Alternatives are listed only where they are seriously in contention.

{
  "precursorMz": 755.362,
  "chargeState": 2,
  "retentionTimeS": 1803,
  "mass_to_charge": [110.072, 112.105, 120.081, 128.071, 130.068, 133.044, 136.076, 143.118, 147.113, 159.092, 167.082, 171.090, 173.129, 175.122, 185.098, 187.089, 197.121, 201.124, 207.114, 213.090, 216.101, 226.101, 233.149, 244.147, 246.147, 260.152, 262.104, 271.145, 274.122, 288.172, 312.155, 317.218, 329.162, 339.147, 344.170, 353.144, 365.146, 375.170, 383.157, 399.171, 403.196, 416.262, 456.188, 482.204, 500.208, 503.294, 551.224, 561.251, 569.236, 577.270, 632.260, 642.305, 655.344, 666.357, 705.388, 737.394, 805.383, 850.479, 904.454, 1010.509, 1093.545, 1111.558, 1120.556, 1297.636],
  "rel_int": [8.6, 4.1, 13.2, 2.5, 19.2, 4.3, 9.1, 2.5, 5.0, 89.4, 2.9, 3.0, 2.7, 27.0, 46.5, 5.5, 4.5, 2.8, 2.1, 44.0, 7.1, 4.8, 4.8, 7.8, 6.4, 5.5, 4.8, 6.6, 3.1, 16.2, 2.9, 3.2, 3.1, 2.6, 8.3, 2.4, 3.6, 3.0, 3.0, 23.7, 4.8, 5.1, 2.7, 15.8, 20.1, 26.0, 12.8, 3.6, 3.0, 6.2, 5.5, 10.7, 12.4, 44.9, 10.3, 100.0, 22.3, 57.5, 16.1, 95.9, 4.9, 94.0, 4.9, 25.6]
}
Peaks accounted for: y1 175.122, y3 416.262, y4 503.294, y5 666.357, y6 737.394, y7 850.479, y8 1010.509, y9 1111.558, y10 1297.636, y9-H2O 1093.545, b4-H2O 482.204, internal C(+57.02)I 274.122, internal TC(+57.02)I 375.170, internal WTC(+57.02)I 561.251, immonium C(cam) 133.044, immonium Y 136.076, immonium W 159.092
Best hit: (+26.02)-GEWTC(+57.02)IAYSQLR
Probability: 85%
Calculated monoisotopic mass: 1508.7082 Da
Explained intensity: 59%
Backbone bonds with an ion: 9 of 11
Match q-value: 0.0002
Source protein: Fibronectin (FN1, P02751)
Location: 504-515
Neutral mass: 1508.709 Da

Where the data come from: The material is from Homo sapiens. Experimental condition: material: amniotic fluid. Digestion of the proteins employed trypsin. The instrument in this experiment was Orbitrap Exploris 480.